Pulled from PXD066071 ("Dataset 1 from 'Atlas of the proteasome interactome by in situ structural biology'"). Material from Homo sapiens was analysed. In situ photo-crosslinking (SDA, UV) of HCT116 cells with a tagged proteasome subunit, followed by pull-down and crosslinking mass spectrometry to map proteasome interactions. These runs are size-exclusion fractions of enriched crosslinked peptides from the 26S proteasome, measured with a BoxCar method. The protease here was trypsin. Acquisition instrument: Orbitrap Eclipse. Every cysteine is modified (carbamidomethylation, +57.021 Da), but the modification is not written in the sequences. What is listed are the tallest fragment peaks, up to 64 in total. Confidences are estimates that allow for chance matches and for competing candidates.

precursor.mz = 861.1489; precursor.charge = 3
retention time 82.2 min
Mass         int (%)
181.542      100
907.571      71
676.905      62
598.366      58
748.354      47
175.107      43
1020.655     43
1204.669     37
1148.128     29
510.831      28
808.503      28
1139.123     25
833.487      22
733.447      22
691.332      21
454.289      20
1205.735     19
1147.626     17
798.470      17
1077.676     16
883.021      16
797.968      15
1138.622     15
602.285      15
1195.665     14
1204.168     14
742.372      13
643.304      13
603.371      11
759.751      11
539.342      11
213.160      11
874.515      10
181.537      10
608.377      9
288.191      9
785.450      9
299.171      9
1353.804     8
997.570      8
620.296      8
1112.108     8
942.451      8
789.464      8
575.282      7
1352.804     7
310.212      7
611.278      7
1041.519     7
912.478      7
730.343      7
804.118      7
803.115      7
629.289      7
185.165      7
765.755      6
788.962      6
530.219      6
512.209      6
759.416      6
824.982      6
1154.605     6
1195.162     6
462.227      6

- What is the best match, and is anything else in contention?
  1) RIQSIPLVIGQFLEAVDQNTAIVG, 0.99

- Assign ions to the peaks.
  175.107,y2
288.191,y3
598.366,b5
808.503,b7
907.571,b8
454.289,b8++
1020.655,b9
510.831,b9++
1077.676,b10
539.342,b10++
1205.735,b11
603.371,b11++
1352.804,b12
676.905,b12++
733.447,b13++
797.968,b14++
833.487,b15++
883.021,b16++
1112.108,b20++
1147.626,b21++
1204.168,b22++
788.962,b14-H2O++
874.515,b16-NH3++
1138.622,b21-H2O++
1139.123,b21-NH3++
1195.162,b22-H2O++
1195.665,b22-NH3++
185.165,internal LV-CO
213.160,internal LV
299.171,internal IGQ
310.212,internal PLV
608.377,internal PLVIGQ
789.464,b14-H2O++ isotope
798.470,b14++ isotope
1148.128,b21++ isotope
1204.669,b22++ isotope
1353.804,b12 isotope

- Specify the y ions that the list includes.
  y2 and y3.

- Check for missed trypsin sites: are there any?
  The count is 1, after R1.

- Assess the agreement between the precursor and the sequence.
  The calculated m/z equals 861.1498; accordingly, the error equals -1.0 ppm.